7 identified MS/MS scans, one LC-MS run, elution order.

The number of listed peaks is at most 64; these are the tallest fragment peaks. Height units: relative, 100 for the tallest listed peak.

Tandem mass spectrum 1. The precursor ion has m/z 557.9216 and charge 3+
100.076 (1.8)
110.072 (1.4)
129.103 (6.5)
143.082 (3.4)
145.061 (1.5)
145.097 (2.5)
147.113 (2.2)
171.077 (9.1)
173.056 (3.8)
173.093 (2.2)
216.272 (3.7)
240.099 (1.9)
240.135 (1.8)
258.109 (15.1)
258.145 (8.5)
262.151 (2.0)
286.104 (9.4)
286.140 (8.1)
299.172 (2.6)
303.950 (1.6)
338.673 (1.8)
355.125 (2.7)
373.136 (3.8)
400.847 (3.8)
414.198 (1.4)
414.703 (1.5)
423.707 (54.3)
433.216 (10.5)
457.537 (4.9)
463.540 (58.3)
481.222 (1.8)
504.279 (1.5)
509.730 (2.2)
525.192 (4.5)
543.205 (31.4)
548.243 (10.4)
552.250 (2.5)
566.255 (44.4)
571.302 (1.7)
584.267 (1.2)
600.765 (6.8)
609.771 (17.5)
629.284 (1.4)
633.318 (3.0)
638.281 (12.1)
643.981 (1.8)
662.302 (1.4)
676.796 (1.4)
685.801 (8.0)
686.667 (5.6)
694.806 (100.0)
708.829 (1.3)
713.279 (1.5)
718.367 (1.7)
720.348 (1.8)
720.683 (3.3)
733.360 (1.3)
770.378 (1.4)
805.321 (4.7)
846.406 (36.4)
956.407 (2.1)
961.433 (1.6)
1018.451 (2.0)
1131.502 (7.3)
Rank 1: RC(+57.02)TSEGNPHELESR
ID confidence: 90%
Mass error: -0.1 ppm
Explained intensity: 3%
Residues whose order the peaks leave open: R1-S4, E5-N7, L11-E12, S13-R14
Peak identities: 262.151 (y2), 504.279 (y4), 633.318 (y5), 770.378 (y6), 584.267 (y10 2+), 805.321 (b7), 552.250 (p-NH3 3+), 110.072 (Imm-H)

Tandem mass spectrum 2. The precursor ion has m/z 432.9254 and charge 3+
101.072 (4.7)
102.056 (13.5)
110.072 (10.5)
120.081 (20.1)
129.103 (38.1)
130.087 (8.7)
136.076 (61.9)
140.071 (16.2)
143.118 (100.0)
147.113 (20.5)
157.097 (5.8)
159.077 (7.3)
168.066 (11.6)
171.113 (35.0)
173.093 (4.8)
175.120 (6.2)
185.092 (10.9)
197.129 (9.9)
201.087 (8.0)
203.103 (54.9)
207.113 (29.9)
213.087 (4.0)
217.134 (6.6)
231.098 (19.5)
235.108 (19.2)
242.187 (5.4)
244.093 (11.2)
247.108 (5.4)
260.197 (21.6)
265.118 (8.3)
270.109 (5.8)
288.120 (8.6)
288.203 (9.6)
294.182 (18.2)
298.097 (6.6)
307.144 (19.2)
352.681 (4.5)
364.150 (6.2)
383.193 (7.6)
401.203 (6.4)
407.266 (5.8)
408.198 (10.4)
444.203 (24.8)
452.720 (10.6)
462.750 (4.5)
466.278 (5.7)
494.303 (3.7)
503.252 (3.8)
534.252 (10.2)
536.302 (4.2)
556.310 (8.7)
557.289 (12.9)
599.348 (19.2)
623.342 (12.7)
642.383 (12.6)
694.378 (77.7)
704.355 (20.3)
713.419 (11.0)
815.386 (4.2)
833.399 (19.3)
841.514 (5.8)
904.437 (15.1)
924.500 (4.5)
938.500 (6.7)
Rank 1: VGGEIKAPAVDIK
ID confidence: 90%
Mass error: +7.3 ppm
Explained intensity: 16%
Residues whose order the peaks leave open: G3-I5, P8-D11
Peak identities: 147.113 (y1), 260.197 (y2), 642.383 (y6), 713.419 (y7), 841.514 (y8), 599.348 (y12 2+), 157.097 (b2), 130.087 (y1-NH3), 242.187 (y2-H2O), 129.103 (a2), 102.056 (Imm-E)
Apparently also in the isolation window: TEYAEFLHC(+57.02)K/3 at m/z 433.20, with 231.098 (b2), 307.144 (y2), 444.203 (y3), 557.289 (y4), 704.355 (y5), 833.399 (y6), 904.437 (y7)

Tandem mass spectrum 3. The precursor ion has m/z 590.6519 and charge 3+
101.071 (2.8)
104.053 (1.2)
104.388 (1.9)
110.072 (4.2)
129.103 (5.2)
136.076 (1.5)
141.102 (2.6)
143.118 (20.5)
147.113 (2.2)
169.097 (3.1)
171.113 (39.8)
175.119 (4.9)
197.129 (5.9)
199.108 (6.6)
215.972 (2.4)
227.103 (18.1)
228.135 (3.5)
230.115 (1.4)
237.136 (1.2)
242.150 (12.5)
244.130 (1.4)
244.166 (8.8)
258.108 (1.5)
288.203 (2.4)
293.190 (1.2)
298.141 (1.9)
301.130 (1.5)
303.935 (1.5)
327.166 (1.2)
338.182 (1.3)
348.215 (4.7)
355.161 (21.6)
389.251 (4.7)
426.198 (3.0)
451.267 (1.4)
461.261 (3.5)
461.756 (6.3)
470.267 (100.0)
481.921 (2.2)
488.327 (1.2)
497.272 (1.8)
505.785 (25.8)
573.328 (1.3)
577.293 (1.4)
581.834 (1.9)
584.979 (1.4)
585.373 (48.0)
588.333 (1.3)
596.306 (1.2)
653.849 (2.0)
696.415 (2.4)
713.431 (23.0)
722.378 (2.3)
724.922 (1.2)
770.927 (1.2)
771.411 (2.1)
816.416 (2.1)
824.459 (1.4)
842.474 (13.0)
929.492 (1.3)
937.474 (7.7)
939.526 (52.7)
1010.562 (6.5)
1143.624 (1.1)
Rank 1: GAVVHYTILNNHIYR
ID confidence: 90%
Mass error: -1.9 ppm
Explained intensity: 6%
Residues whose order the peaks leave open: G1-V3, T7-I8, N10-H12
Peak identities: 175.119 (y1), 338.182 (y2), 451.267 (y3), 816.416 (y6), 929.492 (y7), 1143.624 (y9), 653.849 (y10 2+), 722.378 (y11 2+), 228.135 (b3), 101.071 (a2), 584.979 (p-NH3 3+), 110.072 (Imm-H), 136.076 (Imm-Y)
Apparently also in the isolation window: GLAPEQPVTLR/2 at m/z 590.84, with 171.113 (b2), 242.150 (b3), 288.203 (y2), 389.251 (y3), 585.373 (y5), 596.306 (b6), 713.431 (y6), 842.474 (y7), 939.526 (y8), 1010.562 (y9)

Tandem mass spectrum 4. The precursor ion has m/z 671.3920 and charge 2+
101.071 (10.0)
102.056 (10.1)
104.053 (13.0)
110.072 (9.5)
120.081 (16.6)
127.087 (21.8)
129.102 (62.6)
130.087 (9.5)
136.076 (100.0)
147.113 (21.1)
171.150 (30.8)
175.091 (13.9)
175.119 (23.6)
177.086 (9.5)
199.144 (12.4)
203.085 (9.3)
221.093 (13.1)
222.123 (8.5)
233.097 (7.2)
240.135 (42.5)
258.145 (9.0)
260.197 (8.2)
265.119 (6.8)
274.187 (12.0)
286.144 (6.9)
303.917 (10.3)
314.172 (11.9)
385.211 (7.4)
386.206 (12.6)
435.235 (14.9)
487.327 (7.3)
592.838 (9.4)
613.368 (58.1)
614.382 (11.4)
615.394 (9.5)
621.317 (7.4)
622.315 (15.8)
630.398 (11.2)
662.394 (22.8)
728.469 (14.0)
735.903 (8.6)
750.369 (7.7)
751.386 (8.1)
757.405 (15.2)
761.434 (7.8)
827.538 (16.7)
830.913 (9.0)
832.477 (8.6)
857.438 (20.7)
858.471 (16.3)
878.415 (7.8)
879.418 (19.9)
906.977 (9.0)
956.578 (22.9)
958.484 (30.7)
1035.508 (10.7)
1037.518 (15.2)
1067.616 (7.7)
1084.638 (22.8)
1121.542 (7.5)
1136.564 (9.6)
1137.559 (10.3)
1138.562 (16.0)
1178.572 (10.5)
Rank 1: EKQEVLQNLLK
ID confidence: 99%
Mass error: +2.3 ppm
Explained intensity: 30%
Residues whose order the peaks leave open: E1-K2, N8-L9
Peak identities: 147.113 (y1), 260.197 (y2), 487.327 (y4), 615.394 (y5), 728.469 (y6), 827.538 (y7), 956.578 (y8), 1084.638 (y9), 258.145 (b2), 386.206 (b3), 129.102 (y1-H2O), 130.087 (y1-NH3), 1067.616 (y9-NH3), 240.135 (b2-H2O), 102.056 (a1), 662.394 (p-H2O 2+), 101.071 (Imm-Q)

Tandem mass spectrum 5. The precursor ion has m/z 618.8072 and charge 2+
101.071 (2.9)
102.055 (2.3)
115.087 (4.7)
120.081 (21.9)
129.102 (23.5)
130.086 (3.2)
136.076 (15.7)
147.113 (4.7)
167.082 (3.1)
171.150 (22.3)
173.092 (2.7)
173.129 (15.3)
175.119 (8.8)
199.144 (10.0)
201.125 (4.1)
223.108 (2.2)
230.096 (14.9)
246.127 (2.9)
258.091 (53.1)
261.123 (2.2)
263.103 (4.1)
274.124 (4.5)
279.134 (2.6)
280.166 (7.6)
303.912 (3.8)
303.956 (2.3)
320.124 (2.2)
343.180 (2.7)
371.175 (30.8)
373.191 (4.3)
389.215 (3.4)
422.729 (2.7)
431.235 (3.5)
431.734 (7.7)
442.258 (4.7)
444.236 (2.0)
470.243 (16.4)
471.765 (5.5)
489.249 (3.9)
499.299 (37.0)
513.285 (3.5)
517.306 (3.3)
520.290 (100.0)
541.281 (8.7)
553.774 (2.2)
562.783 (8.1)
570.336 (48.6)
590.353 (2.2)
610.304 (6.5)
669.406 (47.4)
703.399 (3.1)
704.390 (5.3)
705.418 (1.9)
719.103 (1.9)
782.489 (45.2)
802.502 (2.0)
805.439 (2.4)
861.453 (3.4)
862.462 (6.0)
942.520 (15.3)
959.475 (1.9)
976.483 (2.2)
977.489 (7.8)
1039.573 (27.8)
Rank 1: (+42.01)-AFDGTWKVDR
ID confidence: 90%
Mass error: +5.1 ppm
Explained intensity: 13%
Residues whose order the peaks leave open: A1-F2, G4-T5, V8-D9
Peak identities: 175.119 (y1), 389.215 (y3), 517.306 (y4), 703.399 (y5), 861.453 (y7), 431.235 (y7 2+), 976.483 (y8), 261.123 (b2), 499.299 (y4-H2O), 959.475 (y8-NH3), 553.774 (y9-NH3 2+), 120.081 (Imm-F)
Apparently also in the isolation window: VVPC(+57.02)LVAPVAGR/2 at m/z 619.36, with 199.144 (b2), 570.336 (y6), 669.406 (y7), 782.489 (y8), 942.520 (y9), 1039.573 (y10)

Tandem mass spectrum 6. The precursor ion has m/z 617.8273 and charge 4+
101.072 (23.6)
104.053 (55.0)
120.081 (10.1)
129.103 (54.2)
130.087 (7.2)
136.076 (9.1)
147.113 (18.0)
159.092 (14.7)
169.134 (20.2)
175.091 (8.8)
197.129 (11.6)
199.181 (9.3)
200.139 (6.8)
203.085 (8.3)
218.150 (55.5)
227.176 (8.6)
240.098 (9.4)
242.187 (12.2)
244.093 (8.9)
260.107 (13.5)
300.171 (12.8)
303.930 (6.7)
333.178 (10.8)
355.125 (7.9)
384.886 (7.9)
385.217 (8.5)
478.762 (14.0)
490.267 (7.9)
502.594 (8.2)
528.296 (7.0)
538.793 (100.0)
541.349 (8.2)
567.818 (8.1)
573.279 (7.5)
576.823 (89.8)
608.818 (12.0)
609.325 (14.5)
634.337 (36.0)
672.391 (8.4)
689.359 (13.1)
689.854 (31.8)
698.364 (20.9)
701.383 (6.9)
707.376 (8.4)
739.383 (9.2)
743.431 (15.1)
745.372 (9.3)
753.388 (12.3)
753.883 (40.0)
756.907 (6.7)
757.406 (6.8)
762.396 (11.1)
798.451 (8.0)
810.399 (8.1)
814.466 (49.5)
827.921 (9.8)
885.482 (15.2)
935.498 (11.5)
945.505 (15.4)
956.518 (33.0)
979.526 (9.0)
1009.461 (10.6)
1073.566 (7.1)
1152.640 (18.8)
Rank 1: LKLWMAAMQQDPVASSHKIDAK
ID confidence: 99%
Mass error: +3.4 ppm
Explained intensity: 74%
Residues whose order the peaks leave open: L1-K2, L3-W4, S16-I19
Peak identities: 147.113 (y1), 218.150 (y2), 333.178 (y3), 798.451 (y7), 885.482 (y8), 956.518 (y9), 478.762 (y9 2+), 528.296 (y10 2+), 1152.640 (y11), 576.823 (y11 2+), 384.886 (y11 3+), 634.337 (y12 2+), 698.364 (y13 2+), 762.396 (y14 2+), 827.921 (y15 2+), 242.187 (b2), 541.349 (b4), 672.391 (b5), 743.431 (b6), 814.466 (b7), 945.505 (b8), 1073.566 (b9), 129.103 (y1-H2O), 130.087 (y1-NH3), 200.139 (y2-H2O), 567.818 (y11-H2O 2+), 689.359 (y13-H2O 2+), 689.854 (y13-NH3 2+), 753.388 (y14-H2O 2+), 753.883 (y14-NH3 2+), 169.134 (b3-H2O 2+), 175.091 (MA-CO internal), 197.129 (PV internal), 203.085 (MA internal), 244.093 (QD internal), 260.107 (MQ internal), 300.171 (LW internal), 101.072 (Imm-Q), 104.053 (Imm-M), 159.092 (Imm-W), 385.217 (y11 3+ isotope)

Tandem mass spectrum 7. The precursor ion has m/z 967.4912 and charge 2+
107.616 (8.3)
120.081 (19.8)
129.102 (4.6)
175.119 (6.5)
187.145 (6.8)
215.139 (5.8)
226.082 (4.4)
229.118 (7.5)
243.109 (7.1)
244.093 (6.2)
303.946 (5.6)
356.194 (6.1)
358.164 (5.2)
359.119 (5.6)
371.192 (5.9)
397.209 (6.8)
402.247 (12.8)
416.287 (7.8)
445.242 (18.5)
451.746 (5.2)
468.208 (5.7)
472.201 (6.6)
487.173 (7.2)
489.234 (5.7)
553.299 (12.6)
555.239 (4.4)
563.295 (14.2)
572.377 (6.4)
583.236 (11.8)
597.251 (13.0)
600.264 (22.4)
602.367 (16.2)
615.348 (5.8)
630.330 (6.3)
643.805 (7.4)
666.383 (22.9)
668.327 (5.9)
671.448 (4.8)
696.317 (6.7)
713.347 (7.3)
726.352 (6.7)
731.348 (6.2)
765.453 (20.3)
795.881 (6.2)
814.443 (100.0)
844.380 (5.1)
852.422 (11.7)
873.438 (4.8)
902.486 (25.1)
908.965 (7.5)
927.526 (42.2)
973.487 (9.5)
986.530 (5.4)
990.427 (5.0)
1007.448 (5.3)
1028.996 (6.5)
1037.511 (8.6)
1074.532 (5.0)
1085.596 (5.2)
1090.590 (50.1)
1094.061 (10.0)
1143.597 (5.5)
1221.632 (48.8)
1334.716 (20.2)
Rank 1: IDENQLMYLPDSIGGLR
ID confidence: 99%
Mass error: +3.3 ppm
Explained intensity: 54%
Residues whose order the peaks leave open: I1-D2, P10-D11, S12-I13, G14-L16
Peak identities: 175.119 (y1), 402.247 (y4), 602.367 (y6), 814.443 (y8), 927.526 (y9), 1090.590 (y10), 1221.632 (y11), 1334.716 (y12), 229.118 (b2), 358.164 (b3), 472.201 (b4), 600.264 (b5), 713.347 (b6), 844.380 (b7), 1007.448 (b8), 583.236 (b5-NH3), 696.317 (b6-NH3), 990.427 (b8-NH3), 226.082 (EN-H2O internal), 243.109 (NQ internal), 244.093 (EN internal), 356.194 (NQL internal), 359.119 (DEN internal), 489.234 (YLPD internal)

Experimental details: Species of origin: Mus musculus. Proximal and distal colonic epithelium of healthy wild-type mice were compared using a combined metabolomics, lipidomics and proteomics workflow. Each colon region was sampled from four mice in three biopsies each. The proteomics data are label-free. MTBE/MeOH/NH4Cl extraction; protein pellet lysed in urea, reduced, alkylated, trypsin digested, C18 desalted; nanoLC Q Exactive HF-X, DDA, positive mode. Conditions of this sample: genotype: wild type; health: healthy. Digest: trypsin. Fragment spectra were generated by HCD and measured on Q Exactive HF-X.